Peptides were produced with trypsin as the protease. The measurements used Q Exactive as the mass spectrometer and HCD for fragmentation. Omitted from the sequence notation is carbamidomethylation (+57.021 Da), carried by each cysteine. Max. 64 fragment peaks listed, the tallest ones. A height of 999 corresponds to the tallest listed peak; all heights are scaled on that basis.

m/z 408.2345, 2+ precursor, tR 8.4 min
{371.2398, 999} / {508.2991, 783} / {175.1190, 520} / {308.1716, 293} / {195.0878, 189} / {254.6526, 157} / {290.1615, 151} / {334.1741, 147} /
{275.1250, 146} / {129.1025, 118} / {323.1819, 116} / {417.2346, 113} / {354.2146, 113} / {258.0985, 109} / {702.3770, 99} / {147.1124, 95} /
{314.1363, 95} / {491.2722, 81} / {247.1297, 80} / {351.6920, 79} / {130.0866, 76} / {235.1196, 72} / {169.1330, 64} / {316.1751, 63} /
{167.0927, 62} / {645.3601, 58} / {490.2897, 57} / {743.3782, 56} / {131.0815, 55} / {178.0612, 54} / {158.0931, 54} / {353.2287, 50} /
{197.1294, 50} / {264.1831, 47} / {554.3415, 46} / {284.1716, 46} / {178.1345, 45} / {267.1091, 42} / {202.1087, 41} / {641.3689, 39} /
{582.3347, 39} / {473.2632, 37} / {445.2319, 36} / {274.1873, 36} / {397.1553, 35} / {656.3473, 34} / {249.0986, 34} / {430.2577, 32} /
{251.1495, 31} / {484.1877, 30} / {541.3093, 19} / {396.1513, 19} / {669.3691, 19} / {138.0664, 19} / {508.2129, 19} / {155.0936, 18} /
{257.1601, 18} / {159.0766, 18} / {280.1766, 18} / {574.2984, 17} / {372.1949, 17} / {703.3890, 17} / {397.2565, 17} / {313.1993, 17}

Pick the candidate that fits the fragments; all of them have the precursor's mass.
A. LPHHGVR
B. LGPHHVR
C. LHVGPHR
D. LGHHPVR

Option D: LGHHPVR. The matched b and y ions number 4 for A, 6 for B, 4 for C and 11 for D.

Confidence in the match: secure
Fragment annotation:
- y3, 371.2398
- y4, 508.2991
- y1, 175.1190
- b3, 308.1716
- int(GH), 195.0878
- y4^2+, 254.6526
- b3-18, 290.1615
- int(HH), 275.1250
- y5^2+, 323.1819
- a4, 417.2346
- y3-17, 354.2146
- y6, 702.3770
- y4-17, 491.2722
- int(HH-28), 247.1297
- y6^2+, 351.6920
- int(HP), 235.1196
- int(PV-28), 169.1330
- int(GH-28), 167.0927
- y5, 645.3601
- y4-18, 490.2897
- y1-17, 158.0931
- y3-18, 353.2287
- int(PV), 197.1294
- b4, 445.2319
- y2, 274.1873
- y2-17, 257.1601
- a3, 280.1766